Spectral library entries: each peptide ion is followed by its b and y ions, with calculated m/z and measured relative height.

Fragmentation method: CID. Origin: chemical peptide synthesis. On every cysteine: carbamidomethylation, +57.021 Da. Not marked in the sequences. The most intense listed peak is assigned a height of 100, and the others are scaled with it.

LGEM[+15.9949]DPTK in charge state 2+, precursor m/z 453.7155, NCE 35
147.113 6 y1+
171.113 15 b2+
248.160 3 y2+
300.155 7 b3+
304.141 2 y5++
345.213 100 y3+
368.663 9 y6++
397.173 7 y7++
447.191 21 b4+
460.240 7 y4+
562.218 82 b5+
607.276 38 y5+
659.271 1 b6+
736.318 37 y6+
760.318 10 b7+
793.340 71 y7+

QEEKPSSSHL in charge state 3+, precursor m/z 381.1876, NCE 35
132.102 10 y1+
178.600 1 y3++
222.116 3 y4++
258.108 8 b2+
258.127 8 b4++
265.632 1 y5++
269.161 2 y2+
306.653 1 b5++
314.158 100 y6++
350.169 1 b6++
356.193 7 y3+
378.206 2 y7++
387.151 1 b3+
393.685 1 b7++
437.201 1 b8++
442.727 99 y8++
443.225 99 y4+
505.731 29 b9++
507.249 10 y9++
515.246 5 b4+
530.257 14 y5+
612.299 1 b5+
627.310 22 y6+
699.331 1 b6+
755.405 1 y7+
873.395 1 b8+

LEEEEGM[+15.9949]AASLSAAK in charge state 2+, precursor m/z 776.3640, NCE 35
218.150 1 y2+
243.134 7 b2+
289.187 8 y3+
324.190 1 y7++
372.177 14 b3+
376.219 36 y4+
433.226 1 y9++
489.303 33 y5+
501.219 18 b4+
526.258 2 y11++
576.335 77 y6+
590.779 4 y12++
630.262 33 b5+
647.372 48 y7+
655.301 40 y13++
687.283 13 b6+
718.409 49 y8+
719.822 23 y14++
834.319 14 b7+
865.445 17 y9+
905.356 25 b8+
922.466 100 y10+
976.393 40 b9+
1051.509 55 y11+
1063.425 13 b10+
1176.509 22 b11+
1180.551 34 y12+
1263.541 6 b12+
1309.594 23 y13+
1334.578 6 b13+
1405.615 14 b14+

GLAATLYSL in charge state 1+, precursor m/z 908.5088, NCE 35
313.187 1 b4+
382.197 4 y3+
414.235 8 b5+
495.281 5 y4+
527.319 42 b6+
596.329 17 y5+
667.366 7 y6+
690.382 100 b7+
738.403 9 y7+
777.414 73 b8+

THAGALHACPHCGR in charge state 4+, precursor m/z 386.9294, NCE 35
116.574 1 y2++
120.061 1 b2++
155.579 1 b3++
175.119 1 y1+
184.090 1 b4++
196.589 2 y3++
209.432 1 y5+++
232.140 5 y2+
239.114 24 b2+
253.801 1 b8+++
265.119 2 y4++
276.150 1 b6++
286.455 1 y7+++
307.145 1 b9+++
310.151 3 b3+
313.645 7 y5++
332.141 19 y8+++
339.496 1 b10+++
344.680 9 b7++
367.172 3 b4+
369.836 5 y9+++
380.198 1 b8++
392.171 8 y3+
393.515 5 y10+++
393.660 5 y6++
412.522 19 y11+++
429.179 19 y7++
436.201 100 y12+++
438.210 6 b5+
438.526 6 b12+++
457.533 1 b13+++
460.214 1 b9++
481.888 8 y13+++
497.708 19 y8++
508.740 1 b10++
529.230 1 y4+
551.294 6 b6+
554.250 1 y9++
577.270 2 b11++
589.769 1 y10++
618.280 1 y11++
626.283 7 y5+
653.798 1 y12++
688.353 1 b7+
722.328 1 y13++
759.390 1 b8+
786.313 1 y6+
857.351 1 y7+
919.420 1 b9+

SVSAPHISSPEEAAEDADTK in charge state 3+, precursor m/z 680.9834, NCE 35
248.160 5 y2+
274.140 1 b3+
275.129 1 y5++
290.148 1 b6++
339.651 1 y6++
345.177 1 b4+
363.187 3 y3+
375.169 1 y7++
410.688 1 y8++
434.225 7 y4+
442.230 1 b5+
475.209 2 y9++
539.730 1 y10++
546.770 5 b11++
549.251 14 y5+
579.289 4 b6+
588.257 17 y11++
611.291 20 b12++
631.773 2 y12++
646.810 34 b13++
692.373 2 b7+
731.831 3 y14++
746.849 6 b15++
749.331 34 y7+
779.405 2 b8+
800.360 1 y15++
804.363 7 b16++
820.368 16 y8+
839.881 7 b17++
848.887 8 y16++
866.437 7 b9+
884.405 4 y17++
897.395 11 b18++
927.921 100 y18++
947.919 7 b19++
949.411 7 y9+
1078.453 1 y10+
1092.532 4 b11+
1175.506 1 y11+
1221.575 2 b12+
1262.538 1 y12+
1292.612 1 b13+
1349.570 1 y13+
1363.649 1 b14+
1462.654 1 y14+
1492.691 1 b15+
1607.718 1 b16+

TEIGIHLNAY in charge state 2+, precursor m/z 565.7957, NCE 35
182.081 23 y1+
231.098 63 b2+
253.118 18 y2+
309.156 1 y5++
326.177 2 b6++
344.182 16 b3+
367.161 4 y3+
394.208 1 y7++
401.203 8 b4+
439.740 4 b8++
450.751 29 y8++
475.259 56 b9++
480.245 7 y4+
514.287 16 b5+
515.272 5 y9++
617.304 37 y5+
651.346 9 b6+
730.388 9 y6+
764.430 10 b7+
787.410 68 y7+
878.473 35 b8+
900.494 100 y8+
949.510 59 b9+
1029.536 1 y9+

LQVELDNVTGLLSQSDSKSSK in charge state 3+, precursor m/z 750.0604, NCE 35
225.140 3 y4++
234.145 1 y2+
242.150 18 b2+
321.177 1 y3+
326.169 1 y6++
341.218 7 b3+
433.714 1 y8++
449.272 1 y4+
470.261 3 b4+
477.230 1 y9++
536.304 1 y5+
583.345 3 b5+
590.314 1 y11++
618.825 2 y12++
651.331 1 y6+
698.372 2 b6+
718.883 2 y14++
738.363 26 y7+
775.905 10 y15++
812.415 1 b7+
833.418 26 y16++
866.421 1 y8+
889.960 33 y17++
911.483 1 b8+
953.453 2 y9+
954.481 100 y18++
964.502 1 b18++
1008.018 1 b19++
1012.531 1 b9+
1051.534 1 b20++
1066.537 1 y10+
1068.045 2 y20++
1069.552 1 b10+
1179.622 1 y11+
1236.643 1 y12+
1295.721 1 b12+
1337.691 1 y13+
1382.753 1 b13+
1550.802 1 y15+